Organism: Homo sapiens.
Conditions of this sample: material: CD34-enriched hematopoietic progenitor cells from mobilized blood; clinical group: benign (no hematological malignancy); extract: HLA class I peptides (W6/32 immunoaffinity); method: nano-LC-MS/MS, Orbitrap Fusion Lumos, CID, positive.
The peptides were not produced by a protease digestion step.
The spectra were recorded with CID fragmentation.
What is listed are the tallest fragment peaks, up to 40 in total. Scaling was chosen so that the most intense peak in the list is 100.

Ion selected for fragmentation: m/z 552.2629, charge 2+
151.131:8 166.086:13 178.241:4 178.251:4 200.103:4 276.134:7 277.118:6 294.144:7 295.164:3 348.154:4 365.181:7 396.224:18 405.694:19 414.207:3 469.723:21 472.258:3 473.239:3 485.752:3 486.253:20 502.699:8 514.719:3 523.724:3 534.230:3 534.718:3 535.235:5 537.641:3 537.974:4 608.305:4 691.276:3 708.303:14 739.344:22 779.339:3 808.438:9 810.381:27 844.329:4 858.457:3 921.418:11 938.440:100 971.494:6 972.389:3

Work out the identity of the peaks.
166.086 is y1, 200.103 is int. AQ, 276.134 is y2-H2O, 277.118 is y2-NH3, 294.144 is y2, 348.154 is y3-NH3, 365.181 is y3, 396.224 is b4, 608.305 is b6, 691.276 is y6-NH3, 708.303 is y6, 739.344 is b7, 779.339 is y7, 810.381 is b8, 921.418 is b9-NH3, 938.440 is b9

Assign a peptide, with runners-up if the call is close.
LPNAPDMAQF
P(correct): 99%

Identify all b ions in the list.
b4, b6, b7, b8 and b9.

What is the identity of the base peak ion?
The annotation at m/z 938.440 is b9, which stands for the first 9 residues (LPNAPDMAQ), charge 1+.

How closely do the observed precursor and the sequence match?
Referenced to the computed m/z of 552.2631, the error is -0.4 ppm.

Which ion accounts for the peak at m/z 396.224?
Ion: b4. m/z: 396.224. Corresponds to the first 4 residues (LPNA), charge 1+.